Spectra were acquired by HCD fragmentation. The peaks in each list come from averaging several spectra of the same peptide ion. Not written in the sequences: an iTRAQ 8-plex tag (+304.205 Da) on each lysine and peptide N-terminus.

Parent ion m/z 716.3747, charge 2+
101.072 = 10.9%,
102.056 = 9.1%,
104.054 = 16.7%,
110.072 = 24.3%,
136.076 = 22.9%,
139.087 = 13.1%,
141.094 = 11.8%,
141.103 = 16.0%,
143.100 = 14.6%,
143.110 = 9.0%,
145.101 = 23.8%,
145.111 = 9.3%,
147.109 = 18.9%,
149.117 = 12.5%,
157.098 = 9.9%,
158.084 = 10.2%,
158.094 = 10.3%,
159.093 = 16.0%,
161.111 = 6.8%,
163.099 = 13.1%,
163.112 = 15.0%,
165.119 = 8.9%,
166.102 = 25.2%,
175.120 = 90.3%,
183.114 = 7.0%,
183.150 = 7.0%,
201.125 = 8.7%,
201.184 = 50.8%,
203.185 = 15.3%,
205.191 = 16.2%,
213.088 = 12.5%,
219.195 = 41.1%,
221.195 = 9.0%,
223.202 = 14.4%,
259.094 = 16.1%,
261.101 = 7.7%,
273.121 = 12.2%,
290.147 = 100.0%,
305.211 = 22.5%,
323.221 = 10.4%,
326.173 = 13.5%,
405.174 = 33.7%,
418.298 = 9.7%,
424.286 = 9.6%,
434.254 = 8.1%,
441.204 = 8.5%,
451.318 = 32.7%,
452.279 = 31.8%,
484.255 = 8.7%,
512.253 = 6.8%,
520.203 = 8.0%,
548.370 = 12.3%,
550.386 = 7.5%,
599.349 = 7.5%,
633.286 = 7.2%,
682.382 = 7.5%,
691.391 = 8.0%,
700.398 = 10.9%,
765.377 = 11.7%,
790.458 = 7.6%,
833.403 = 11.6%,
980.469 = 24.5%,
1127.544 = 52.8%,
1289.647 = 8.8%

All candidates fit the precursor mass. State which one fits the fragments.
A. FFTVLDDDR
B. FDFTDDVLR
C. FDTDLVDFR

A, FFTVLDDDR. b and y ions matched to peaks: 10 for A, 3 for B and 3 for C.

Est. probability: 99%
Labelled peaks: y1-NH3 at 158.09 | y1 at 175.12 | y2-NH3 at 273.12 | y2 at 290.15 | whole tag at 305.21 | y3 at 405.17 | a1 at 424.29 | b1 at 452.28 | y4 at 520.20 | b2 at 599.35 | y5 at 633.29 | b3-H2O at 682.38 | b3 at 700.40 | y7 at 833.40 | y8 at 980.47